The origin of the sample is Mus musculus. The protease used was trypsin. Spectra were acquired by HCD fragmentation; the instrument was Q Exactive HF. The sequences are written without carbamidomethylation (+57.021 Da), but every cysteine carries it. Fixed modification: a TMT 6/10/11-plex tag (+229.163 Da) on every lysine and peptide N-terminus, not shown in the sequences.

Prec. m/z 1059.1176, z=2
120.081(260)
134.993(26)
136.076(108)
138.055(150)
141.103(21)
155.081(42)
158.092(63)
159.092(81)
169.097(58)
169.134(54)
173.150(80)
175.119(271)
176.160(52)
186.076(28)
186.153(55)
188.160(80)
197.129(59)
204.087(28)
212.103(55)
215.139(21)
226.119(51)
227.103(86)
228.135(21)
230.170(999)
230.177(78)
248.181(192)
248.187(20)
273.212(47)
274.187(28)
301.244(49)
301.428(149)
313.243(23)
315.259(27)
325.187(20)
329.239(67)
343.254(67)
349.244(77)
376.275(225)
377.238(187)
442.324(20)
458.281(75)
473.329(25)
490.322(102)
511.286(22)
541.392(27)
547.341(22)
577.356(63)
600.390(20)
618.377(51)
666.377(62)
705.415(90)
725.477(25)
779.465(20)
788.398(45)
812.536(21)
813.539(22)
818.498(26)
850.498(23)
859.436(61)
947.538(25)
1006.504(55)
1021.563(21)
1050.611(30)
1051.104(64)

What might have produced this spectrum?
FLSQIESDRLALLQVR
Confidence in the match: 99%
Lower-ranked matches: -

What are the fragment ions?
whole tag 230.170
y1 175.119
immonium F 120.081
b1 377.238
b2 490.322
b4 705.415
a1 349.244
p-NH3(2+) M+1 1051.104
b3 577.356
y1-NH3 158.092
p-NH3(2+) 1050.611
y2 274.187
b5 818.498
b6 947.538
y7 M+1 813.539
y7 812.536

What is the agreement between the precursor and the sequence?
Against the calculated m/z of 1059.1176, the error is 0.0 ppm.

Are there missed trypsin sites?
1 missed, following R9.

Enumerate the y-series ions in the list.
y1, y2 and y7.

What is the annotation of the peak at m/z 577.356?
mz=577.356; ion=b3; description=the first 3 residues (FLS), charge 1+